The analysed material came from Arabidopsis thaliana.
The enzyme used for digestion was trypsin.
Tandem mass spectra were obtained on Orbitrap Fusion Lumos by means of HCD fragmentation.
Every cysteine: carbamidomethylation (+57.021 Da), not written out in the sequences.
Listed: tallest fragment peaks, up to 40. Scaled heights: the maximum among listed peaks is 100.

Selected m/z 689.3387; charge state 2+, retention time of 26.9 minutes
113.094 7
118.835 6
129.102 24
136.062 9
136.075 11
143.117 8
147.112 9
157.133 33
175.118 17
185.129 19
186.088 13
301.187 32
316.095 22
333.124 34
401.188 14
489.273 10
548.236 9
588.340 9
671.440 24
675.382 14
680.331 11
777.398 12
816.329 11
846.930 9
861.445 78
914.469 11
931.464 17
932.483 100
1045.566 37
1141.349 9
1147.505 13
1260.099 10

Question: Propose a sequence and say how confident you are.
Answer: ANM[+15.9949]LAGESVSNIR
Match probability: 99%
Not ruled out: -

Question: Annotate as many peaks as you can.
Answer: 157.133 int(LA-CO), 175.118 y1, 185.129 int(LA), 186.088 b2, 316.095 b3-NH3, 333.124 b3, 675.382 y6, 861.445 y8, 914.469 y9-H2O, 932.483 y9, 1045.566 y10

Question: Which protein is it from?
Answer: ABC transporter B family member 2 (ABCB2, Q8LPK2), residues 890 to 902; number of other genes with the same peptide: 4.

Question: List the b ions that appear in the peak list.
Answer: b2 and b3.